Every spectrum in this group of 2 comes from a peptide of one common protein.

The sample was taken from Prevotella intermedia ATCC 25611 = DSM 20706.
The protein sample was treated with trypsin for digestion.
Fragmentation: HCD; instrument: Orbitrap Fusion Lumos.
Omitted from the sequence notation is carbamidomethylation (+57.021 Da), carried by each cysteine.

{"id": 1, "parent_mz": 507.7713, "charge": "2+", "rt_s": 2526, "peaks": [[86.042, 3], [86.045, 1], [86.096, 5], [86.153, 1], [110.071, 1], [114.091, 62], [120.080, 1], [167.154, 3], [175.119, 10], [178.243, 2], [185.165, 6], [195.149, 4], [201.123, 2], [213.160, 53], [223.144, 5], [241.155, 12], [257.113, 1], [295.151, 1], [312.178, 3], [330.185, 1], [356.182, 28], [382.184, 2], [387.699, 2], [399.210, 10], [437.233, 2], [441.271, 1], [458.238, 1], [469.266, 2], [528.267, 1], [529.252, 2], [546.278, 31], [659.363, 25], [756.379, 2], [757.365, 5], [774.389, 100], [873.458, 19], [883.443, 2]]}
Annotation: y6 = 774.389; a1 = 114.091; a2 = 213.160; y4 = 546.278; b3 = 356.182; y5 = 659.363; y7 = 873.458; b2 = 241.155; y3 = 399.210; y1 = 175.119; L/I immonium = 86.096; y6-NH3 = 757.365; b2-H2O = 223.144; y2 = 312.178; y7^2+ = 437.233; y6-H2O = 756.379; b4 = 469.266; y6^2+ = 387.699; y3-NH3 = 382.184; y4-NH3 = 529.252; H immonium = 110.071; y2-NH3 = 295.151; a4 = 441.271; F immonium = 120.080; y5^2+ = 330.185; y4-H2O = 528.267
Top candidate: [+42.0106]-VVDIFSHR
Assignment confidence: very likely, 85%

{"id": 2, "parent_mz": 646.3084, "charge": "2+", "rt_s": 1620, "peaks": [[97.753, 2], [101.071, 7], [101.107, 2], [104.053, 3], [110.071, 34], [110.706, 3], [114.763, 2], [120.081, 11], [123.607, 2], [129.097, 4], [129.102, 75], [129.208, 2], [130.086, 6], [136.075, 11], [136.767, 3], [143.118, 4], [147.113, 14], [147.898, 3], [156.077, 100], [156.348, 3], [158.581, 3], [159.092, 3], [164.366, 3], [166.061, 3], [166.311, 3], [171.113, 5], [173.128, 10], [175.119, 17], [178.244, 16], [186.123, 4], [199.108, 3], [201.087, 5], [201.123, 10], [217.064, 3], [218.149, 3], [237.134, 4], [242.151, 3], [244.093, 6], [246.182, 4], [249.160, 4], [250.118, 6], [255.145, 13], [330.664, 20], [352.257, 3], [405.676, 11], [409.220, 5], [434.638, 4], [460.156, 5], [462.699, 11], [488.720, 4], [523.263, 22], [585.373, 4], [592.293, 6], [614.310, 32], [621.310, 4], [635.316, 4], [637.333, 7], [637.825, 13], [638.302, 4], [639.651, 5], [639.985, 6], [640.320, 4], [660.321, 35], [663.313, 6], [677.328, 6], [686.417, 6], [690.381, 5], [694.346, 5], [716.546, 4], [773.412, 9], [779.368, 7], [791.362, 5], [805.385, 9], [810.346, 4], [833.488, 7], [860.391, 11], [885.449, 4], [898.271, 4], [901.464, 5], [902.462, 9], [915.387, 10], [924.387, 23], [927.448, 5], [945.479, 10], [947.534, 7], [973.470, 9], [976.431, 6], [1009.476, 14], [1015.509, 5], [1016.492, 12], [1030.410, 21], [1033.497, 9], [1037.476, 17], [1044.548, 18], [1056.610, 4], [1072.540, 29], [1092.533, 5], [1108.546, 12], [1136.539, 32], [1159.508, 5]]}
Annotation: y1 = 156.077; H immonium = 110.071; prec-CH4SO^2+ = 614.310; b9 = 1136.539; b9-CH4SO = 1072.540; b7 = 924.387; b8 = 1037.476; a8 = 1009.476; y2 = 255.145; a9 = 1108.546; b6^2+ = 405.676; F immonium = 120.081; b7^2+ = 462.699; b7-CH4SO = 860.391; b8-CH4SO = 973.470; b5 = 663.313; a5 = 635.316; y2-H2O = 237.134; b6 = 810.346; M immonium = 104.053
Top candidate: TREEFM[+15.9949]NLVH
Assignment confidence: near certain, 98%

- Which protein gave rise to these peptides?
  GTP cyclohydrolase 1 (folE, A0A0T7ANB3).

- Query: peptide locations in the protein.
  VVDIFSHR (114-121), TREEFMNLVH (182-191).

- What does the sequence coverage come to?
  Residues covered: 18; residues in the protein: 197; coverage: 9%.